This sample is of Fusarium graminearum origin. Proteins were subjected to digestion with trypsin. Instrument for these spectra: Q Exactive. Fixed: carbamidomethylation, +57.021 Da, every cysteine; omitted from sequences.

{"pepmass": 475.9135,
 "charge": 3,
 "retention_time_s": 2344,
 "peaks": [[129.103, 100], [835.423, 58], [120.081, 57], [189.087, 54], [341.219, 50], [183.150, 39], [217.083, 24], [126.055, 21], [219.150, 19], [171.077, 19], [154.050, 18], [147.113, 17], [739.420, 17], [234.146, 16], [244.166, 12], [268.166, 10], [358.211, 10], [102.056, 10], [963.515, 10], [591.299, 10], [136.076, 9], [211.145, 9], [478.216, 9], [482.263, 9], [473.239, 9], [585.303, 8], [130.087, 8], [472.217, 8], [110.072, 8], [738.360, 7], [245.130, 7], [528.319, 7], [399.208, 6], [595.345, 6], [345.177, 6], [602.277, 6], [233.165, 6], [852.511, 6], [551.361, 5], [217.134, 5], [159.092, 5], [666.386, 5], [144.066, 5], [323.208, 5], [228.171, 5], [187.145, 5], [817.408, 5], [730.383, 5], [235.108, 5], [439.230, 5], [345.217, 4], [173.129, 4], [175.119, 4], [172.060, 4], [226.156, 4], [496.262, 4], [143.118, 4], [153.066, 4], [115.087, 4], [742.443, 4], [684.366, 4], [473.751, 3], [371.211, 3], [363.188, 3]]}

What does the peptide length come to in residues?
It has 12 residues.

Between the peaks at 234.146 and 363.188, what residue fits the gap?
Taking the difference yields 129.042, in agreement with glutamate (E), residue mass 129.043.

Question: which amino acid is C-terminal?
Lysine (K)

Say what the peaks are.
147.113 [y1 +K], 234.146 [y2 +S], 363.188 [y3 +E], 478.216 [y4 +D], 591.299 [y5 +L], 963.515 [y8 +KPF], 482.263 [y8++], 217.083 [b2 +SE], 129.103 [y1-H2O], 130.087 [y1-NH3], 345.177 [y3-H2O], 473.751 [y8-NH3++], 189.087 [a2], 358.211 [int. PFL], 473.239 [int. PFLD], 102.056 [imm E], 120.081 [imm F]

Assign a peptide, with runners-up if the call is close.
SEFVKPFLDESK
Match probability: 99%
Other possibilities: none in contention

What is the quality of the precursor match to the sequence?
theoretical_mz=475.9135; error=-0.1 ppm.

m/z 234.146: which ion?
m/z: 234.146 | Ion: y2 | Description: the last 2 residues (SK), charge 1+

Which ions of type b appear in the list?
b2.

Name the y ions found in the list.
y1, y2, y3, y4, y5 and y8.